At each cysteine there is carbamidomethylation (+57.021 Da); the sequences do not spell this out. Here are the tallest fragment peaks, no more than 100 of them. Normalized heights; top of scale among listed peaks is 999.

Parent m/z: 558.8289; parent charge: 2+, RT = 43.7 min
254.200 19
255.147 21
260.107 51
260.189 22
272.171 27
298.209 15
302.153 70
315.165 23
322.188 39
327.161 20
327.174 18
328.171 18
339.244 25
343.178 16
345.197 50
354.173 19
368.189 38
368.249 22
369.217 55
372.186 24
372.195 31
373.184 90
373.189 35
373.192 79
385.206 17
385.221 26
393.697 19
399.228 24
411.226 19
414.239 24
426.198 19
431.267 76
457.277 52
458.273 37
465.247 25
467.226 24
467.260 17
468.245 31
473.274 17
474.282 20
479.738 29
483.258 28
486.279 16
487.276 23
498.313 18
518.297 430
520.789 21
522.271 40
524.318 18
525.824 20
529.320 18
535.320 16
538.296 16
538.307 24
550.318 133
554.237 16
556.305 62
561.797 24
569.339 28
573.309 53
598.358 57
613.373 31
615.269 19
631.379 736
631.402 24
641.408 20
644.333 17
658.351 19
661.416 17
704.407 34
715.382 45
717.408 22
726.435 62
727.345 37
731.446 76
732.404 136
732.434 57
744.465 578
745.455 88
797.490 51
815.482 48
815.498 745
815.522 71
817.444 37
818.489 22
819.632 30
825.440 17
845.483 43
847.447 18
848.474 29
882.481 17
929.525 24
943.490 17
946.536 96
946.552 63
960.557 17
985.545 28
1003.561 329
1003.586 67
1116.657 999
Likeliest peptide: LGMAILSNGLK
Est. probability: 99%
Calculated monoisotopic mass: 1115.6373 Da
Matched intensity: 51%
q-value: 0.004
Measured neutral mass: 1115.643 Da
Peaks accounted for: 260.107 -> internal GMA | 302.153 -> b3 | 315.165 -> internal LSN | 345.197 -> a4 | 372.186 -> internal LSNG | 373.189 -> b4 | 373.192 -> internal GMAI | 414.239 -> y4-NH3 | 431.267 -> y4 | 486.279 -> b5 | 518.297 -> y5 | 550.318 -> precursor-NH3++ | 613.373 -> y6-H2O | 631.379 -> y6 | 744.465 -> y7 | 797.490 -> y8-H2O | 815.498 -> y8 | 929.525 -> y9-NH3 | 946.536 -> y9 | 985.545 -> y10-H2O | 1003.561 -> y10

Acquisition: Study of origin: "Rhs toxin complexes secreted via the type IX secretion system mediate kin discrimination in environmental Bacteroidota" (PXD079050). Organism(s): Chryseobacterium nematophagum. Sample conditions: material: culture supernatant (secreted proteins); time: overnight culture; extract: TCA precipitation. Digested with trypsin. Recorded on timsTOF HT.